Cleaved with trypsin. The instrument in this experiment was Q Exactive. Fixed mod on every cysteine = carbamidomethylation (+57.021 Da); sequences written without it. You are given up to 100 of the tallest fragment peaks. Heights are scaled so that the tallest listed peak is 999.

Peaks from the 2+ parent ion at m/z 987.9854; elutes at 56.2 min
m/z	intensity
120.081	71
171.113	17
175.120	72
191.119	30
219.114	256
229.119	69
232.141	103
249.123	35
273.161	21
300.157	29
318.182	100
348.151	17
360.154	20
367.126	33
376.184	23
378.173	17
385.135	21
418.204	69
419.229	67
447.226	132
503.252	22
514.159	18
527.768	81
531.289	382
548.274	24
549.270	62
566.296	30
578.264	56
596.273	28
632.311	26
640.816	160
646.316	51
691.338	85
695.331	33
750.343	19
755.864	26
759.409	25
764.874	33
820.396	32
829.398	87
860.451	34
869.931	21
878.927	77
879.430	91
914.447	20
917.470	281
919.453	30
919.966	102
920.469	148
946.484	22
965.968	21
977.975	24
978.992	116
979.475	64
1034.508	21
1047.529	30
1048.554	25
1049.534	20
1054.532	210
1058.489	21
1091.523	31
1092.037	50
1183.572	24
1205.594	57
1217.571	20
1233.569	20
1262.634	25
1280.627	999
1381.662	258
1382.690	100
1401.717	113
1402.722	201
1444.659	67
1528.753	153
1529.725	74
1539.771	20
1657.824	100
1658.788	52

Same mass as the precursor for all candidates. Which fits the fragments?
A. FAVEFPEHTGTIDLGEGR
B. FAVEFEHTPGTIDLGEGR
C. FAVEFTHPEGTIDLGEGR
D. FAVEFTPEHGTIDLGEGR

D

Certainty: secure
Peak assignments:
| m/z | ion |
|---|---|
| 120.081 | imm. F |
| 171.113 | int(AV) |
| 175.120 | y1 |
| 191.119 | a2 |
| 219.114 | b2 |
| 229.119 | int(VE) |
| 232.141 | y2 |
| 249.123 | int(FT) |
| 300.157 | int(AVE) |
| 318.182 | b3 |
| 376.184 | int(VEF) |
| 418.204 | y4 |
| 419.229 | a4 |
| 447.226 | b4 |
| 527.768 | y10²⁺ |
| 531.289 | y5 |
| 632.311 | y12-NH3²⁺ |
| 640.816 | y12²⁺ |
| 646.316 | y6 |
| 691.338 | y13²⁺ |
| 695.331 | b6 |
| 755.864 | y14-H2O²⁺ |
| 759.409 | y7 |
| 764.874 | y14²⁺ |
| 820.396 | y15-H2O²⁺ |
| 829.398 | y15²⁺ |
| 860.451 | y8 |
| 869.931 | y16-H2O²⁺ |
| 878.927 | y16²⁺ |
| 879.430 | y16²⁺ M+1 |
| 914.447 | y17²⁺ |
| 917.470 | y9 |
| 978.992 | precursor-H2O²⁺ |
| 979.475 | precursor-NH3²⁺ |
| 1054.532 | y10 |
| 1058.489 | b9 |
| 1183.572 | y11 |
| 1262.634 | y12-H2O |
| 1280.627 | y12 |
| 1381.662 | y13 |
| 1444.659 | b13 |
| 1528.753 | y14 |
| 1539.771 | b14-H2O |